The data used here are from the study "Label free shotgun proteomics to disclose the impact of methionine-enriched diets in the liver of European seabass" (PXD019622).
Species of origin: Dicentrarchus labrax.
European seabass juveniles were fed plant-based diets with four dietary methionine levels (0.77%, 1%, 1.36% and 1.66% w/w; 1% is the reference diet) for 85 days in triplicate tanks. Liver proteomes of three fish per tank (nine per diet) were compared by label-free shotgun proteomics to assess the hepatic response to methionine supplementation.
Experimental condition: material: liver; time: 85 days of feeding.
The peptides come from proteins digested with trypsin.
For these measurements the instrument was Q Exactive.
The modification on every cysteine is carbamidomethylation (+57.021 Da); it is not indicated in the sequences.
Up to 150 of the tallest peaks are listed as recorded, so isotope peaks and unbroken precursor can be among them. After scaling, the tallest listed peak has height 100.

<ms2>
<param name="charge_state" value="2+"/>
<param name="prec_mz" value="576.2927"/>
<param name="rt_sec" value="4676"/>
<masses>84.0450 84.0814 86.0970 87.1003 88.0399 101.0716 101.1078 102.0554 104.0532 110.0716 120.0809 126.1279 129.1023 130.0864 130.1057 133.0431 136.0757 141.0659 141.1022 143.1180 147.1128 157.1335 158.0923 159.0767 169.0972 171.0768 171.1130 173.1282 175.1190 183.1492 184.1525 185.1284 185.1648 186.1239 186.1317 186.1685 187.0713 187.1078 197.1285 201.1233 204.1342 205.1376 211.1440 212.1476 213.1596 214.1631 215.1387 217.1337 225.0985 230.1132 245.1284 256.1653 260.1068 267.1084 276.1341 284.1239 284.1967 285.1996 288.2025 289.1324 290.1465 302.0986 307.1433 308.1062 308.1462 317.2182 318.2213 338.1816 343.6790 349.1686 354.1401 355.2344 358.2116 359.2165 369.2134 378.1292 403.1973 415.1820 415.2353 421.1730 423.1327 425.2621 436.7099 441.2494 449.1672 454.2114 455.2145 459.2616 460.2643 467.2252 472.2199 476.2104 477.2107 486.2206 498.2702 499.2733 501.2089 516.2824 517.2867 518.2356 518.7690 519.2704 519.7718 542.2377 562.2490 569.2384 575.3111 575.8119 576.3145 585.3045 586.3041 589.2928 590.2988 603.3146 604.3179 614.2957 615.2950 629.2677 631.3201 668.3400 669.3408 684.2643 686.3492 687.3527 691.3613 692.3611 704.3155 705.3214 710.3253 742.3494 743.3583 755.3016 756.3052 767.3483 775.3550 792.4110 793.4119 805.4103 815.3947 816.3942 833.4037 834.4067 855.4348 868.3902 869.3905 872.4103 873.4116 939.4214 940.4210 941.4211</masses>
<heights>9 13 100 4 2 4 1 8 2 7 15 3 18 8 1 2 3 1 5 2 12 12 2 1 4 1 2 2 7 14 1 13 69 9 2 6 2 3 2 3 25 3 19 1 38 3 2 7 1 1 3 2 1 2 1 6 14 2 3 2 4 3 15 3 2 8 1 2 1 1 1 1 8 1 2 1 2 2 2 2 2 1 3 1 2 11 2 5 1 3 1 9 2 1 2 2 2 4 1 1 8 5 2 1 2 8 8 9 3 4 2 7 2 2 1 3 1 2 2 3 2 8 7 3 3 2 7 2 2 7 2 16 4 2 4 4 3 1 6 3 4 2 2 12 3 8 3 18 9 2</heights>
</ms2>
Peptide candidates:
- VIALADDFCK	very high, 99%
Calculated monoisotopic mass: 1150.5692 Da | Bond coverage: 8 of 9 | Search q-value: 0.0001 | Organism: Dicentrarchus labrax | Order taken from the database: V1-I2
Assignments: y(1) at 147.1128 | y(2) at 307.1433 | y(3) at 454.2114 | y(4) at 569.2384 | y(5) at 684.2643 | y(6) at 755.3016 | y(7) at 868.3902 | y(8) at 939.4214 | b(2) at 213.1596 | b(3) at 284.1967 | y(1)-H2O at 129.1023 | y(1)-NH3 at 130.0864 | y(2)-H2O at 289.1324 | a(2) at 185.1648 | int IA-CO at 157.1335 | int AD-CO at 159.0767 | int IA at 185.1284 | int AD at 187.0713 | int ALA at 256.1653 | int ADD at 302.0986 | int FC at 308.1062 | int DDF at 378.1292 | int LADD at 415.1820 | int DFC at 423.1327 | int ADDF at 449.1672 | imm K-NH3 at 84.0814 | imm L/I at 86.0970 | imm D at 88.0399 | imm K at 101.1078 | imm F at 120.0809 | imm C(cam) at 133.0431 | imm L/I isotope at 87.1003 | y(1)-H2O isotope at 130.1057 | int IA isotope at 186.1317 | a(2) isotope at 186.1685 | b(2) isotope at 214.1631 | b(3) isotope at 285.1996 | y(2) isotope at 308.1462 | y(3) isotope at 455.2145 | y(6) isotope at 756.3052 | y(7) isotope at 869.3905 | y(8) isotope at 940.4210 | y(8) 2nd isotope at 941.4211